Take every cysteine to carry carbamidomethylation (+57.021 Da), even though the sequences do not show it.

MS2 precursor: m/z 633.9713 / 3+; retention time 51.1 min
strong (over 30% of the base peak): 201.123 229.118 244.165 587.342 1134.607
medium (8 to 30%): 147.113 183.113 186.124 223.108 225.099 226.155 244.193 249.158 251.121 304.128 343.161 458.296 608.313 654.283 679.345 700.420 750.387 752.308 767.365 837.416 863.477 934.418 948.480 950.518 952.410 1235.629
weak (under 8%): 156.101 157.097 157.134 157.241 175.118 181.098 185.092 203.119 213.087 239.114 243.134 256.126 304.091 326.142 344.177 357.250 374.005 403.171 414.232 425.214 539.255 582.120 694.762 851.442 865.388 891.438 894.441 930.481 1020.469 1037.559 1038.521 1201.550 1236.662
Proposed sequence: MRN[Deamidated]GYELSPTAAANFTR 0.85
Modified residues: deamidation on N3
Elemental formula: C81H126N24O27S
Error: -1.3 ppm
Matched intensity: 14%
Backbone bonds with an ion: 9 of 16
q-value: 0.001
Stretches of unproven order: M1-N3, G4-E6, A13-T16
Explained peaks:
ion	m/z
y1+	175.118
y5+	608.313
y6+	679.345
y7+	750.387
y8+	851.442
y9+	948.480
b3+	403.171
b6+	752.308
b7+	865.388
b8+	952.410
y3-H2O++	203.119
y9-H2O+	930.481
b8-H2O+	934.418

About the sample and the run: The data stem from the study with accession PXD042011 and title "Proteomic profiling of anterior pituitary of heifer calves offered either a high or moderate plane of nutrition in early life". The biological material was derived from Bos taurus. Sample details: material: anterior pituitary; treatment: high plane of nutrition; time: 21 weeks of age. enzyme=trypsin. Tandem mass spectra were obtained on Q Exactive HF by means of HCD fragmentation.